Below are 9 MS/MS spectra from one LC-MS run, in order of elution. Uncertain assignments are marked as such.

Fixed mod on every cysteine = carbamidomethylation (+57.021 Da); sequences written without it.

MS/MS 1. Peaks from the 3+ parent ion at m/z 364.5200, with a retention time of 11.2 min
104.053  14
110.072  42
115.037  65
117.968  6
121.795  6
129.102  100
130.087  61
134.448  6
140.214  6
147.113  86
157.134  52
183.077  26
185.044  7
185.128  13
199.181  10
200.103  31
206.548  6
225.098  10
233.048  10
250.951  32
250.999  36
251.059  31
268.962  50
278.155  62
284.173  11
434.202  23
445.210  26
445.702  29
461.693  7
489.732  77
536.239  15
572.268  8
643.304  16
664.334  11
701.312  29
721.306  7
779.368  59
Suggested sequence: LAQDKEEMK
Confidence in the match: 99%
Formula: C45H78N12O17S
Calculated monoisotopic mass: 1090.5329 Da
Precursor mass error: +4.9 ppm
Bonds covered: 7 of 8
Protein: Golgin subfamily A member 2 (GOLGA2, Q08379)
Residues: 871-879
Stretches of unproven order: none
Marked peaks: Imm-M = 104.053, y1-H2O = 129.102, y1-NH3 = 130.087, y1 = 147.113, a2 = 157.134, b2 = 185.128, int AQ = 200.103, y2 = 278.155, y7-H2O++ = 445.210, y7-NH3++ = 445.702, y8++ = 489.732, y4 = 536.239, y5 = 664.334, y6 = 779.368

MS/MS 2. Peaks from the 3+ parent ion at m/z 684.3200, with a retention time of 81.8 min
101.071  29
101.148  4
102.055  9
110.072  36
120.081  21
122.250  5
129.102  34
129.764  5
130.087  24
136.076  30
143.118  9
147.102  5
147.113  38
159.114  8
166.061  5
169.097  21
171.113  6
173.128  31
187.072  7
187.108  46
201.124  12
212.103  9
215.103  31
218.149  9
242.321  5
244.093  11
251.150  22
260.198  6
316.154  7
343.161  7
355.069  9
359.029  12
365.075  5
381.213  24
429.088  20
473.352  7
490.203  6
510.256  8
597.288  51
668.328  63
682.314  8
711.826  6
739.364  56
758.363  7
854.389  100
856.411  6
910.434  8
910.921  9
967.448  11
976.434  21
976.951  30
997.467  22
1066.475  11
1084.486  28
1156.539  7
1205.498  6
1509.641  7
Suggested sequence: VDQSLHTN[+0.9840]TSLDAASEYAK
Confidence in the match: 85%
Formula: C86H135N23O35
Calculated monoisotopic mass: 2049.9491 Da
Precursor mass error: -5.3 ppm
Bonds covered: 12 of 18
Protein: Neurolysin, mitochondrial (NLN, Q9BYT8)
Residues: 584-602
Stretches of unproven order: V1-D2, S4-T9
Marked peaks: Imm-Q = 101.071, Imm-E = 102.055, Imm-H = 110.072, y1-H2O = 129.102, y1-NH3 = 130.087, Imm-Y = 136.076, y1 = 147.113, int DA = 187.072, a2 = 187.108, y2-NH3 = 201.124, b2 = 215.103, y2 = 218.149, int DQ = 244.093, int LH = 251.150, b3 = 343.161, y3 = 381.213, y4 = 510.256, y5 = 597.288, y6 = 668.328, y7 = 739.364, y8 = 854.389, y18-H2O++ = 967.448, b9 = 997.467, b10-H2O = 1066.475, b10 = 1084.486

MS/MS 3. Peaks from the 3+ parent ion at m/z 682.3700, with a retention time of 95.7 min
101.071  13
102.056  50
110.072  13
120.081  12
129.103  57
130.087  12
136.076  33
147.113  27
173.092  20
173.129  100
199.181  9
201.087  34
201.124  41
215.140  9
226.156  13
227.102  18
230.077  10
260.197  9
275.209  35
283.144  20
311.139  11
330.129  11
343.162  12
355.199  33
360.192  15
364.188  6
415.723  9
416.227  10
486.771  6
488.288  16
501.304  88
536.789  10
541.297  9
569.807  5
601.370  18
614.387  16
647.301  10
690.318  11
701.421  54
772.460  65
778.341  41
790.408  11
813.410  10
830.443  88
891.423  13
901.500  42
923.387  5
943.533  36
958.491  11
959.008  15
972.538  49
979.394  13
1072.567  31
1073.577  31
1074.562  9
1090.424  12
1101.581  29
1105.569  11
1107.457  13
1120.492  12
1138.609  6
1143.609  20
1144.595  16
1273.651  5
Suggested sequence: KPYVLNDLEAEASLPEKK via the M+1 peak
Confidence in the match: 90%
Formula: C92H150N22O30
Calculated monoisotopic mass: 2043.0888 Da
Bonds covered: 13 of 17
Protein: Nucleolar protein 16 (NOP16, Q9Y3C1)
Residues: 90-107
Stretches of unproven order: K1-P2, Y3-V4, N6-D7, P15-E16
Marked peaks: Imm-E = 102.056, y1-H2O = 129.103, y1-NH3 = 130.087, Imm-Y = 136.076, y1 = 147.113, int EA-CO = 173.092, int SL-CO = 173.129, int EA = 201.087, int SL = 201.124, b2 = 226.156, int PE = 227.102, int ND = 230.077, y2 = 275.209, int EAE = 330.129, int LND = 343.162, int PEK = 355.199, int PYV = 360.192, b7++ = 415.723, b7++ 13C = 416.227, y9++ = 486.771, b4 = 488.288, y4 = 501.304, b9++ = 536.789, b5 = 601.370, y5 = 614.387, y6 = 701.421, y7 = 772.460, b7-NH3 = 813.410, b7 = 830.443, y8 = 901.500, b8 = 943.533, y9 = 972.538, b9 = 1072.567, b9 13C = 1073.577, y10 = 1101.581, b10 = 1143.609

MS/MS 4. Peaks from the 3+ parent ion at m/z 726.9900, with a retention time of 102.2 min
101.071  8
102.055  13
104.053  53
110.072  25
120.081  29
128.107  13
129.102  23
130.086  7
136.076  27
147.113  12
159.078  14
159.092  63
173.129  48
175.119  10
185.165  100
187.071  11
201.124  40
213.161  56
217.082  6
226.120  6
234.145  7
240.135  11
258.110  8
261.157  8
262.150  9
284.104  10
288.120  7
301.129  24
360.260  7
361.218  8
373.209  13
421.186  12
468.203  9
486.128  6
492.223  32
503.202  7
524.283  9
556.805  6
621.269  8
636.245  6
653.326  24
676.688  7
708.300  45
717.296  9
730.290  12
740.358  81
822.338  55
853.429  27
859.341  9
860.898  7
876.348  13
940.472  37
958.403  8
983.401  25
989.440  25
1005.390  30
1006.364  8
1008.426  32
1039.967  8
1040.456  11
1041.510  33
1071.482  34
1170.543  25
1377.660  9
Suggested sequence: VLMAQHFDEVWNSEACNK via the M+1 peak
Confidence in the match: 70%
Could also be: VLMAQ[+0.9840]HFDEVWNSEACNK [20%]
Either deamidation, or the instrument picked a heavier isotope.
Protein: ATP-dependent DNA helicase Q1 (RECQL, P46063)
Residues: 456-473
Marked peaks, assuming the first: Imm-Q = 101.071, Imm-E = 102.055, Imm-M = 104.053, Imm-H = 110.072, Imm-F = 120.081, y1-H2O = 129.102, y1-NH3 = 130.086, y1 = 147.113, Imm-W = 159.092, a2 = 185.165, b2 = 213.161, int SE = 217.082, y2 = 261.157, int SEA = 288.120, int WN = 301.129, y3 = 421.186, int MAQH = 468.203, y4 = 492.223, y5 = 621.269, y6 = 708.300, y7 = 822.338, y16++ = 983.401, y8 = 1008.426, y17++ = 1039.967, b9 = 1071.482, b10 = 1170.543

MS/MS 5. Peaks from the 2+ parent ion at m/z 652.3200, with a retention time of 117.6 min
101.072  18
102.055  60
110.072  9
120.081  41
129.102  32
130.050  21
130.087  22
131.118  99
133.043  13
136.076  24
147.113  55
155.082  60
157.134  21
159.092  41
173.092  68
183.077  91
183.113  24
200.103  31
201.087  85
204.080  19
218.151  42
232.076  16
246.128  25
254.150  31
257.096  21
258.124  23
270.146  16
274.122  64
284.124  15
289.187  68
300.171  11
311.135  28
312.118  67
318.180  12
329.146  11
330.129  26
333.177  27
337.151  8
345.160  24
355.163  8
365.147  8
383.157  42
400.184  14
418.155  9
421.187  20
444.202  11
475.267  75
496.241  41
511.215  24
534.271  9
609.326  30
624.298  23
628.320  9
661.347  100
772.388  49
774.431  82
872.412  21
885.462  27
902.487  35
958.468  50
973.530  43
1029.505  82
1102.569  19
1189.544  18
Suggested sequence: EAEAQLWWAAK via the M+1 peak
Confidence in the match: 90%
Formula: C61H87N15O17
Calculated monoisotopic mass: 1301.6404 Da
Bonds covered: 9 of 10
Protein: Cilia- and flagella-associated protein 298 (CFAP298, P57076)
Residues: 186-196
Stretches of unproven order: E1-A2
Marked peaks: Imm-Q = 101.072, a1 = 102.055, y1-H2O = 129.102, y1-NH3 = 130.087, y1 = 147.113, Imm-W = 159.092, a2 = 173.092, b2-H2O = 183.077, int AQ = 200.103, b2 = 201.087, y2 = 218.151, int WA = 258.124, y3 = 289.187, int LW = 300.171, int EAQ-H2O = 311.135, b3-H2O = 312.118, int EAQ = 329.146, b3 = 330.129, b4-H2O = 383.157, int AEAQ = 400.184, int WWA = 444.202, y4 = 475.267, b5-H2O = 511.215, b6-H2O = 624.298, y5 = 661.347, y6 = 774.431, y7-NH3 = 885.462, y7 = 902.487, y8 = 973.530, y9 = 1102.569

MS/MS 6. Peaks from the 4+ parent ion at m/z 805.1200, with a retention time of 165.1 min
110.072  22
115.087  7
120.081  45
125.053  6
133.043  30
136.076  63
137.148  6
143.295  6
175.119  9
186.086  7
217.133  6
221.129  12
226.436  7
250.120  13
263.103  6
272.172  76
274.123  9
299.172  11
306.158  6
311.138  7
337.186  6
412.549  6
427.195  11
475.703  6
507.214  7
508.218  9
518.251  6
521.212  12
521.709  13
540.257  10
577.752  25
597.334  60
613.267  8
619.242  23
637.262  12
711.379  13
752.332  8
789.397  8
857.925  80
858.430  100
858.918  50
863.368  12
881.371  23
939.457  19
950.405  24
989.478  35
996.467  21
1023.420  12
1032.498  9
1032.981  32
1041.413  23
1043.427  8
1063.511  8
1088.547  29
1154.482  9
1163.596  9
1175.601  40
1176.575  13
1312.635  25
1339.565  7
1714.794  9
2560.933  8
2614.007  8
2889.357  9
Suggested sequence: ESPHGEPFCLAN[+0.9840]YPSAFHSVMFNPVEPR
Confidence in the match: 60%
Could also be: ESPHGEPFCLANYPSAFHSVMFNPVEPR via the M+1 peak [35%]
Either deamidation, or the instrument picked a heavier isotope.
Protein: DDB1- and CUL4-associated factor 5 (DCAF5, Q96JK2)
Residues: 174-201
Marked peaks, assuming the first: Imm-H = 110.072, Imm-F = 120.081, Imm-C(cam) = 133.043, Imm-Y = 136.076, y1 = 175.119, y2 = 272.172, int CL = 274.123, y5++ = 299.172, b5 = 508.218, b9++ = 521.212, b9++ 13C = 521.709, int PSAFH = 540.257, b10++ = 577.752, y5 = 597.334, b11++ = 613.267, b6-H2O = 619.242, b6 = 637.262, y6 = 711.379, y15++ = 857.925, y15++ 13C = 858.430, b8-H2O = 863.368, b8 = 881.371, y16++ = 939.457, y8 = 989.478, y18++ = 1032.498, b9 = 1041.413, y9 = 1088.547, b10 = 1154.482, y10 = 1175.601, y11 = 1312.635

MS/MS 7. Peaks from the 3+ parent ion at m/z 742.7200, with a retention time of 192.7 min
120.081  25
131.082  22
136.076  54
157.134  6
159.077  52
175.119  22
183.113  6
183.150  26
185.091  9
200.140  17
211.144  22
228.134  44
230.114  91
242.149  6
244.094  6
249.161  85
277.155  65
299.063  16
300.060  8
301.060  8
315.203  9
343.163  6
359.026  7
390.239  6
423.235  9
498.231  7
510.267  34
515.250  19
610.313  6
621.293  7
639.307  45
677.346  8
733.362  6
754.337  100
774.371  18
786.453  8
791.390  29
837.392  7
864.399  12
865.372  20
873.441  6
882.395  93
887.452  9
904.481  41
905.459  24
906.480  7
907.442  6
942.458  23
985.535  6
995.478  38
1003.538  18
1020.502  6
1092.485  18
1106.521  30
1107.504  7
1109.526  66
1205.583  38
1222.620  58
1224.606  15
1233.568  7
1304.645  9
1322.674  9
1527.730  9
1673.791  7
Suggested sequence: IYLTADNLVLNLQDESFTR via the M+1 peak
Confidence in the match: 90%
Formula: C99H157N25O33
Calculated monoisotopic mass: 2224.1376 Da
Bonds covered: 14 of 18
Protein: Prohibitin-2 (PHB2, Q99623)
Residues: 271-289
Stretches of unproven order: I1-Y2, T4-D6, F17-T18
Marked peaks: Imm-F = 120.081, Imm-Y = 136.076, y1 = 175.119, int NL-CO = 200.140, int NL = 228.134, int LQ = 242.149, int QD = 244.094, a2 = 249.161, b2 = 277.155, int DNL = 343.163, b3 = 390.239, y3 = 423.235, y4 = 510.267, y5-H2O = 621.293, y5 = 639.307, b6 = 677.346, y6 = 754.337, b7-NH3 = 774.371, b7 = 791.390, y7-H2O = 864.399, y7-NH3 = 865.372, y7 = 882.395, b8-NH3 = 887.452, b8 = 904.481, b9-H2O = 985.535, y8 = 995.478, b9 = 1003.538, y9-NH3 = 1092.485, y9 = 1109.526, y10-NH3 = 1205.583, y10 = 1222.620, y11-NH3 = 1304.645

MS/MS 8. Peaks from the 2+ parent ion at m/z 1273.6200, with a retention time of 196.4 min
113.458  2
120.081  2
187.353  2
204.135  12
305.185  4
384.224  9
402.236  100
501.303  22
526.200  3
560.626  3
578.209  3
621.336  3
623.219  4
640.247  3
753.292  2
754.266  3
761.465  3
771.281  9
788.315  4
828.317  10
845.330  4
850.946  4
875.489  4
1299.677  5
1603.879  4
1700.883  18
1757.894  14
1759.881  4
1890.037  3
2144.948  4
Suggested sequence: GQGNWNMGPPGGLQEFNFIVPTGK via the M+1 peak
Confidence in the match: 90%
Formula: C115H169N31O33S
Calculated monoisotopic mass: 2544.2220 Da
Bonds covered: 9 of 23
Protein: Far upstream element-binding protein 1 (FUBP1, Q96AE4)
Residues: 364-387
Stretches of unproven order: G1-M7, P10-F16, F18-I19, G23-K24
Marked peaks: Imm-F = 120.081, y2 = 204.135, y3 = 305.185, y4-H2O = 384.224, y4 = 402.236, y5 = 501.303, b5-NH3 = 526.200, b6-NH3 = 640.247, y7 = 761.465, b7-NH3 = 771.281, b7 = 788.315, b8-NH3 = 828.317, b8 = 845.330, y16++ = 850.946, y8 = 875.489, y15 = 1603.879, y16 = 1700.883, y17 = 1757.894

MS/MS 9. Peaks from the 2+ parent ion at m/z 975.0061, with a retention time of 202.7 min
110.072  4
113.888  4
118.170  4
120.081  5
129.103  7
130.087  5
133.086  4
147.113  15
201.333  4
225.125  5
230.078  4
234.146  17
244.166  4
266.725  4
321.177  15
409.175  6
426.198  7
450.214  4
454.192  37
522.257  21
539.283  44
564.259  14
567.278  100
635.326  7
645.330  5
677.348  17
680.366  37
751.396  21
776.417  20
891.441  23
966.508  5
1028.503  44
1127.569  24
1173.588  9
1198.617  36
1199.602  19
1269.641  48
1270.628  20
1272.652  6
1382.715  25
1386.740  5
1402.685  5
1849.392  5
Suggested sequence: [-17.0265]-QLDNILAAVHDVLNESSK
Confidence in the match: 99%
Formula: C84H137N23O30
Calculated monoisotopic mass: 1947.9902 Da
Precursor mass error: +3.8 ppm
Bonds covered: 15 of 17
Protein: Serine/threonine-protein kinase SMG1 (SMG1, Q96Q15)
Residues: 188-205
Stretches of unproven order: Q1-L2, D3-N4
Marked peaks: Imm-H = 110.072, y1-H2O = 129.103, y1-NH3 = 130.087, y1 = 147.113, b2 = 225.125, int DN = 230.078, y2 = 234.146, y3 = 321.177, a4 = 426.198, y4 = 450.214, b4 = 454.192, a5 = 539.283, y5 = 564.259, b5 = 567.278, y12++ = 635.326, y6 = 677.348, b6 = 680.366, b7 = 751.396, y7 = 776.417, y8 = 891.441, y9 = 1028.503, y10 = 1127.569, b11 = 1173.588, y11 = 1198.617, y12 = 1269.641, b12 = 1272.652, y13 = 1382.715

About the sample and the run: Source organism: Homo sapiens. Recorded for this sample: strain: MCF7; material: cell line. Peptides were produced with trypsin as the protease. Fragmentation was done with HCD.